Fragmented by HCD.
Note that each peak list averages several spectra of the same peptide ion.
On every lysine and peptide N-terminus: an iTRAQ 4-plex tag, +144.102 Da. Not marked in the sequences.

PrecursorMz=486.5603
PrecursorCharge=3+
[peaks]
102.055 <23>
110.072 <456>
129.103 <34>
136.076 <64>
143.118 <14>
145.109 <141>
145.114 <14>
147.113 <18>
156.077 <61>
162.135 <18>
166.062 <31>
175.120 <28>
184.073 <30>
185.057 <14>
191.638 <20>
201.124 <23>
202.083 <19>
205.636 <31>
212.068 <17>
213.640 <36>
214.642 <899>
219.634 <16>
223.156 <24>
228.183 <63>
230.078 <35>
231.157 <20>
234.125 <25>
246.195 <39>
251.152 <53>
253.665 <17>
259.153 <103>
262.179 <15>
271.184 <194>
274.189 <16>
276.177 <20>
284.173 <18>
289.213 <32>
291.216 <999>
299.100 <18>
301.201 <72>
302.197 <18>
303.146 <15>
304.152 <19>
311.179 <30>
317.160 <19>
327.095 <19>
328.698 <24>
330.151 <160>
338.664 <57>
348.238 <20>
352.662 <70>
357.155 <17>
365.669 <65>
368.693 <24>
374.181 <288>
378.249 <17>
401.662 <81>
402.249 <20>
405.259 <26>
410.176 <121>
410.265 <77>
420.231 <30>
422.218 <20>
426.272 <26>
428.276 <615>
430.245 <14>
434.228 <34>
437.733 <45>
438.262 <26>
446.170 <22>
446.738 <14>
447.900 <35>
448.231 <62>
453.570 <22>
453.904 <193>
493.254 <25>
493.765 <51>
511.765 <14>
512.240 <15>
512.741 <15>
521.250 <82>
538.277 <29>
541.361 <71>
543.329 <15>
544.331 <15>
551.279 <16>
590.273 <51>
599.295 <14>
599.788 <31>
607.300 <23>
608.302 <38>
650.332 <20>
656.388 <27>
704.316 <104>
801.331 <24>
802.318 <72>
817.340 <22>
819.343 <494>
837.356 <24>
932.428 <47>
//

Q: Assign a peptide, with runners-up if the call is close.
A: NDFS(ph)NDLHK
Certainty: 0.99

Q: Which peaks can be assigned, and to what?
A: 291.22 is y1+, 428.28 is y2+, 214.64 is y2++, 541.36 is y3+, 271.18 is y3++, 656.39 is y4+, 328.70 is y4++, 259.15 is b1+, 374.18 is b2+, 521.25 is b3+, 274.19 is y1-NH3+, 410.27 is y2-H2O+, 420.23 is y6-H3PO4++, 493.77 is y7-H3PO4++, 551.28 is y8-H3PO4++, 357.16 is b2-NH3+, 590.27 is b4-H3PO4+, 704.32 is b5-H3PO4+, 819.34 is b6-H3PO4+, 932.43 is b7-H3PO4+, 231.16 is a1+, 493.25 is a3+, 453.90 is p-H3PO4+++, 202.08 is ND-CO internal, 223.16 is LH-CO internal, 230.08 is ND internal, 251.15 is LH internal, 110.07 is immonium H, 145.11 is intact tag